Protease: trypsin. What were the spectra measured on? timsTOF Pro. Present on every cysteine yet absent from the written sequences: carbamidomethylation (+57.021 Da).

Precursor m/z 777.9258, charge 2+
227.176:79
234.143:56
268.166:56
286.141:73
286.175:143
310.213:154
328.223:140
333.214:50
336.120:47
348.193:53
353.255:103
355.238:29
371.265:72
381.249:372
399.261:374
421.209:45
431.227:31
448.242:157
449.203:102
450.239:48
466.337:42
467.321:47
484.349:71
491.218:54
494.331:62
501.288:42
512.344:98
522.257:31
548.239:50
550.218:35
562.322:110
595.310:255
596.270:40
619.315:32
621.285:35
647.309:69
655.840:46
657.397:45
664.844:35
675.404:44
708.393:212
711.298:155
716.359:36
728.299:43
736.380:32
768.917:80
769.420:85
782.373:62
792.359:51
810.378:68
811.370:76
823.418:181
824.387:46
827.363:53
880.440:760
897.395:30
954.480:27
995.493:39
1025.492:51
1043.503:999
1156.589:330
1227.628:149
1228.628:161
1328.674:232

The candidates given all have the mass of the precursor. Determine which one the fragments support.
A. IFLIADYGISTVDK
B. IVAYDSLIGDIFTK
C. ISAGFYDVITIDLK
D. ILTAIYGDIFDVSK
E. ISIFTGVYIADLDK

Answer: D (ILTAIYGDIFDVSK). How many b and y ions match? 0 for A, 0 for B, 0 for C, 18 for D and 1 for E.

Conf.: 99%
Explained peaks: 1043.503 (y9), 880.440 (y8), 399.261 (b4), 381.249 (b4-H2O), 1156.589 (y10), 595.310 (y5), 1328.674 (y12), 708.393 (y6), 823.418 (y7), 1228.628 (y11 isotope), 448.242 (y4), 310.213 (b3-H2O), 1227.628 (y11), 286.175 (int LTA), 328.223 (b3), 449.203 (int IYGD), 512.344 (b5), 769.420 (p-NH3++), 768.917 (p-H2O++), 227.176 (b2), 286.141 (int GDI), 371.265 (a4), 484.349 (a5), 494.331 (b5-H2O), 234.143 (y2), 268.166 (int LTA-H2O), 491.218 (int DIFD), 348.193 (int AIY), 1025.492 (y9-H2O), 333.214 (y3), 336.120 (int YGD), 655.840 (y12-H2O++), 657.397 (b6-H2O), 675.404 (b6), 664.844 (y12++), 522.257 (y9++)